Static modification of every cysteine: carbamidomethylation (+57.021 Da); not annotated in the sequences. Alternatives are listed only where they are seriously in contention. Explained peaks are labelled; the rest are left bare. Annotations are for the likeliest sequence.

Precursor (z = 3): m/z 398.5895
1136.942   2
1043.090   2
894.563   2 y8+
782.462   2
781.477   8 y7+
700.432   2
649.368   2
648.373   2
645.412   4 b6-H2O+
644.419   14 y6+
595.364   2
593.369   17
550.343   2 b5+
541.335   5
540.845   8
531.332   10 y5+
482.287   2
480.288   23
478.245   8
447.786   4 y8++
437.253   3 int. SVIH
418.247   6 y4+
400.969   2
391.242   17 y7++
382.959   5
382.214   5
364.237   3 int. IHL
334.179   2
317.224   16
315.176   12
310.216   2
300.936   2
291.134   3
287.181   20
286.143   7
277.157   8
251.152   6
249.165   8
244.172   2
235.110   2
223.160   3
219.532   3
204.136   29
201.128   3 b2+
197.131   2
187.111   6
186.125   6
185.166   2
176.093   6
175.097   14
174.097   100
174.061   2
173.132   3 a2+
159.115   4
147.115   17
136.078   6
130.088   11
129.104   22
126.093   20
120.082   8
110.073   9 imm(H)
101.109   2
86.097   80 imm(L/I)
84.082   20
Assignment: ISVIHLITAAR - 0.90
Theoretical neutral mass: 1192.7292 Da | Precursor error: +14.6 ppm | Matched intensity: 27% | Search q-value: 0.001 | Protein: CDP-diacylglycerol--inositol 3-phosphatidyltransferase (CDIPT, O14735) | Protein positions: 189-199 | Taxon: Homo sapiens

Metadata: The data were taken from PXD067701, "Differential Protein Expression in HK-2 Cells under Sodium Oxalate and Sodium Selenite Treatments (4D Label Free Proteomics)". The sample is from Homo sapiens. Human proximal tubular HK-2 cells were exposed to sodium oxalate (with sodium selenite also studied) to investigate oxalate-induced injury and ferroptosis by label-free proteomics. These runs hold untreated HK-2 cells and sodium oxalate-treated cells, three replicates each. Recorded for this sample: strain: HK-2; material: cells. The protease used was trypsin. The peptide ions were fragmented by HCD; the mass spectrometer was Q Exactive.